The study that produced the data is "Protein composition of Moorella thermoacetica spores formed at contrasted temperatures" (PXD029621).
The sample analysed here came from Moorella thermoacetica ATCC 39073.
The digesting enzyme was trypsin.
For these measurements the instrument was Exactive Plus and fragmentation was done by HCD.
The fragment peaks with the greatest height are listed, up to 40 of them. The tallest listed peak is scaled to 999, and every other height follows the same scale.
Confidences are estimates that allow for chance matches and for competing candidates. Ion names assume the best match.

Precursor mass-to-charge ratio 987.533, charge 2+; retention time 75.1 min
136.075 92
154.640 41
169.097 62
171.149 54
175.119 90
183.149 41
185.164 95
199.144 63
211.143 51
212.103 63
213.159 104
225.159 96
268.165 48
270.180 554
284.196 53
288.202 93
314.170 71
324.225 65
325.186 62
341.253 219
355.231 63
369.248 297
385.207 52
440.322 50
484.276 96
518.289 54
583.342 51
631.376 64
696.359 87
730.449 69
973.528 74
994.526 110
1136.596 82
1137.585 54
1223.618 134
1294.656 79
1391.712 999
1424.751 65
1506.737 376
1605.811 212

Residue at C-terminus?
R, that is, arginine.

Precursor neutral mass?
The expression (m/z − 1.00728) × 2 evaluates to 1973.051 Da.

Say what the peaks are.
{"175.119": "y1", "288.202": "y2", "518.289": "y4", "631.376": "y5", "730.449": "y6", "973.528": "y8", "1136.596": "y9", "1223.618": "y10", "1294.656": "y11", "1391.712": "y12", "696.359": "y12++", "1506.737": "y13", "1605.811": "y14", "270.180": "b3", "369.248": "b4", "583.342": "b6", "341.253": "a4", "169.097": "int. PA", "171.149": "int. VV-CO", "185.164": "int. IV-CO", "199.144": "int. VV", "213.159": "int. IV", "314.170": "int. VVD", "136.075": "immonium Y"}

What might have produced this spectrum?
VGIVVDPASYNEVLTELR [very high, 99%]

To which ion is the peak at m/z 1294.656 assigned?
The peak at m/z 1294.656 is the ion y11, which here means the last 11 residues (ASYNEVLTELR), charge 1+.

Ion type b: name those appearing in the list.
b3, b4 and b6.

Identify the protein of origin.
Bifunctional purine biosynthesis protein PurH (purH, Q2RGU9), residues 140 to 157.